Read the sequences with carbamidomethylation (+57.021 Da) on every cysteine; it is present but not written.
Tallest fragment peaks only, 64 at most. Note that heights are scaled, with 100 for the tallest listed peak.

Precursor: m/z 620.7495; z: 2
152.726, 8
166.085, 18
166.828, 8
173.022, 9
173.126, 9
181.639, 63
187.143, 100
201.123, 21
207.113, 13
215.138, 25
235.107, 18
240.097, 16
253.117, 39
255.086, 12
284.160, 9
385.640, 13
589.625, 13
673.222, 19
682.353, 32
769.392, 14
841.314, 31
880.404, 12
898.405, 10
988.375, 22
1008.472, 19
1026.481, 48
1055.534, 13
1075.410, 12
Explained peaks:
| m/z | ion |
|---|---|
| 166.09 | y1 +F |
| 253.12 | y2 +S |
| 673.22 | b6 |
| 385.64 | b7²⁺ +P |
| 841.31 | b8 +A |
| 988.38 | b9 +F |
| 1075.41 | b10 +S |
| 235.11 | y2-H2O |
Interpretation: GHSEM[+15.9949]DPAFSF - 99%
Error: -1.8 ppm | Cleavages seen: 5 of 10 | Protein: Intermembrane lipid transfer protein VPS13 (VPS13, Q07878) | Cleavage: one end was not made by the enzyme

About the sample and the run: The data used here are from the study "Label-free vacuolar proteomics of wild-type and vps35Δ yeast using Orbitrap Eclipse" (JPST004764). Source species: Saccharomyces cerevisiae. The study asks which proteins, especially retromer cargoes, accumulate in the vacuole when the retromer subunit Vps35 is missing. Vacuoles were isolated from wild-type and vps35 deletion budding yeast grown to stationary phase and compared by label-free proteomics. The sample: strain: BY4741; material: isolated vacuoles; genotype: wild type; time: stationary phase. The protein sample was treated with trypsin for digestion. The instrument was Orbitrap Eclipse, and the fragmentation method was HCD.